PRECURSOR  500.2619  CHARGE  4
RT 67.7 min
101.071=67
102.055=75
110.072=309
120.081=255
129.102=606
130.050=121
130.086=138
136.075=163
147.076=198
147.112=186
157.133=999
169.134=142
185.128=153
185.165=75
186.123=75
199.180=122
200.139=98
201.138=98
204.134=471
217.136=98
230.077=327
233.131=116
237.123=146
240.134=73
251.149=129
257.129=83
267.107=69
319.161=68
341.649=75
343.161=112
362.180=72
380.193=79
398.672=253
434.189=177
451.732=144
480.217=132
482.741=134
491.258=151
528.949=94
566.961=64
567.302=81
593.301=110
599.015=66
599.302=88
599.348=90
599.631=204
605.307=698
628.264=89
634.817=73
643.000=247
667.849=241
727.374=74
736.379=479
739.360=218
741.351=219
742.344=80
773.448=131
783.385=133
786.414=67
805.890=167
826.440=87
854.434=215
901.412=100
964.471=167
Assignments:
147.11: y1
204.13: y2
319.16: y3
739.36: y6
964.47: y8
482.74: y8(2+)
667.85: y11(2+)
736.38: y12(2+)
491.26: y12(3+)
528.95: y13(3+)
566.96: y14(3+)
605.31: y15(3+)
643.00: y16(3+)
185.13: b2
129.10: y1-H2O
130.09: y1-NH3
186.12: y2-H2O
727.37: y12-H2O(2+)
157.13: a2
230.08: int DN
251.15: int IH
343.16: int LDN
362.18: int HLE-H2O
380.19: int HLE
480.22: int DNIH
101.07: imm Q
102.06: imm E
110.07: imm H
136.08: imm Y
Best hit: ALDNIHLEKPQYKEDGK
Assignment confidence: very high, 99%
Alternative assignments: nothing close
Precursor error: -1.7 ppm
Matched intensity: 61%
Backbone bonds with an ion: 11 of 16
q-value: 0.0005
Protein match: Protein piccolo (PCLO, Q9Y6V0)
Protein positions: 2704-2720
Taxon: Homo sapiens
Termini: one end was not made by the enzyme
Order taken from the database: L7-K9, P10-Q11, Y12-E14

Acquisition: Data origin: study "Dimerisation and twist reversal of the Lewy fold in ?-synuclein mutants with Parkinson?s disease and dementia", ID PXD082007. The sample was sourced from Homo sapiens. Cleavage enzyme: trypsin. Acquired with HCD fragmentation.